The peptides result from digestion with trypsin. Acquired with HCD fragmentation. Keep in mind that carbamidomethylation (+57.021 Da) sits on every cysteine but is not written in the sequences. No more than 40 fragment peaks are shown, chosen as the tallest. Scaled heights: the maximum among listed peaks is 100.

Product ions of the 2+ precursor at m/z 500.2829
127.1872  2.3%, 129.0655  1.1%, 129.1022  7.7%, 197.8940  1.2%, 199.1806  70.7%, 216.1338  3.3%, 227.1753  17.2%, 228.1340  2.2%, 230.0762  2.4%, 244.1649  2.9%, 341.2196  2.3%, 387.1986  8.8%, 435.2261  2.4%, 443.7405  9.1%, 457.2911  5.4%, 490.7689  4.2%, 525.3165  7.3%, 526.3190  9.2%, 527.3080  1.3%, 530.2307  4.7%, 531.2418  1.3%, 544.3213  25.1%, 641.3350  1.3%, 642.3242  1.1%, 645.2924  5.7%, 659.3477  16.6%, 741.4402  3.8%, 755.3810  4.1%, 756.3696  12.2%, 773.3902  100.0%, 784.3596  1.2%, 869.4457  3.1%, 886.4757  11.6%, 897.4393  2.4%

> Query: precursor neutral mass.
It is 998.551 Da, since (m/z − 1.00728) × 2 gives that value.

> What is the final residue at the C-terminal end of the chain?
Lysine, i.e. K.

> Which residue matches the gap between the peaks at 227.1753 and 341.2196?
Difference 114.0443, in line with asparagine (N) (residue mass 114.0429).

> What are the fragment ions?
244.1649 (y2 +PK), 457.2911 (y4 +GR), 544.3213 (y5 +S), 659.3477 (y6 +D), 773.3902 (y7 +N), 387.1986 (y7++), 886.4757 (y8 +I), 443.7405 (y8++), 227.1753 (b2 +II), 341.2196 (b3 +N), 129.1022 (y1-H2O), 641.3350 (y6-H2O), 642.3242 (y6-NH3), 755.3810 (y7-H2O), 756.3696 (y7-NH3), 869.4457 (y8-NH3), 435.2261 (y8-NH3++), 199.1806 (a2), 228.1340 (internal-IN), 230.0762 (internal-ND)

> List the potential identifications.
IINDSGRPK 99%